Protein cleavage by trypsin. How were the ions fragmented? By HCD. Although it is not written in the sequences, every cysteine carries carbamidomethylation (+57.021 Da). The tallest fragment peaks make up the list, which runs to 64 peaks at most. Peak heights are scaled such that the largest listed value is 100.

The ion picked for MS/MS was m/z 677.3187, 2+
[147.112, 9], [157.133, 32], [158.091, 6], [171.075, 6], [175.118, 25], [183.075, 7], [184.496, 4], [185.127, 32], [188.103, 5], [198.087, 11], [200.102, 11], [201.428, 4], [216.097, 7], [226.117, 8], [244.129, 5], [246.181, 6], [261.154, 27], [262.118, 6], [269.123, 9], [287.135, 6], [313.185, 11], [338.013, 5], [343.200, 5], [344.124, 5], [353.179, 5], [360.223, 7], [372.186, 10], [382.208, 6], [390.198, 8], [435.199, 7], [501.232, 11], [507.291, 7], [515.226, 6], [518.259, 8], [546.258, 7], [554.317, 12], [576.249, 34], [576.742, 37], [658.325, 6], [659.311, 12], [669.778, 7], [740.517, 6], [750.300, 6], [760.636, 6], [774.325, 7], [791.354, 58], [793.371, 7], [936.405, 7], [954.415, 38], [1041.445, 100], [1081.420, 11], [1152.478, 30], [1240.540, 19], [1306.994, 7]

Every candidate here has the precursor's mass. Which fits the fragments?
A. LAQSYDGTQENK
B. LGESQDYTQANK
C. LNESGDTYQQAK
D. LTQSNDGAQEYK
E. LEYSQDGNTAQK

A.

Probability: 99%
Peak assignments: 147.112 [y1+], 261.154 [y2+], 390.198 [y3+], 518.259 [y4+], 791.354 [y7+], 954.415 [y8+], 1041.445 [y9+], 1240.540 [y11+], 185.127 [b2+], 313.185 [b3+], 244.129 [y2-NH3+], 372.186 [y3-H2O+], 501.232 [y4-NH3+], 774.325 [y7-NH3+], 936.405 [y8-H2O+], 1152.478 [y10-NH3+], 576.249 [y10-H2O++], 576.742 [y10-NH3++], 382.208 [b4-H2O+], 546.258 [b5-NH3+], 157.133 [a2+], 188.103 [internal-QS-CO], 198.087 [internal-QS-H2O], 200.102 [internal-AQ], 216.097 [internal-QS], 269.123 [internal-AQS-H2O], 287.135 [internal-AQS]